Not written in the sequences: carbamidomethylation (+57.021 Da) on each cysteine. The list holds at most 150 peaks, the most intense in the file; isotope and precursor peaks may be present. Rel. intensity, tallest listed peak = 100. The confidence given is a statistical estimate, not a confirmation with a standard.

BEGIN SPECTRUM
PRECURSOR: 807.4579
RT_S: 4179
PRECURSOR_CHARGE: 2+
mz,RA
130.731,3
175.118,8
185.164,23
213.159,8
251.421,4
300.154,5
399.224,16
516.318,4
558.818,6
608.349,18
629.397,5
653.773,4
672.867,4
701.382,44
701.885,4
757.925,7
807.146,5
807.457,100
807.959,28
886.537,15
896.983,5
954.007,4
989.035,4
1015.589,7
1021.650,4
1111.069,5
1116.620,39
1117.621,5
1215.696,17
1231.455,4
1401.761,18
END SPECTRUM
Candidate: VLGEVTEEKLEIVR
Chance of being right: 99%
Modified residues: none | Matched intensity: 90% | Bond coverage: 10 of 13 | Protein's organism: Bacillus subtilis | Order not fixed by the main ion series: E8-K9, E11-V13
Assignments: 175.12 = y1, 516.32 = y4, 629.40 = y5, 886.54 = y7, 1015.59 = y8, 1116.62 = y9, 558.82 = y9(2+), 1215.70 = y10, 608.35 = y10(2+), 672.87 = y11(2+), 1401.76 = y12, 701.38 = y12(2+), 757.93 = y13(2+), 213.16 = b2, 399.22 = b4, 185.16 = a2, 807.46 = precursor(2+), 300.15 = internal LGE, 701.89 = y12(2+) 13C, 807.96 = precursor(2+) 13C, 1117.62 = y9 13C

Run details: Species listed for the study: Escherichia coli and Bacillus subtilis subsp. subtilis 6051-HGW. Enzymatic digestion was performed using trypsin. Mass spectrometer: Q Exactive Plus. Fragmentation method: HCD.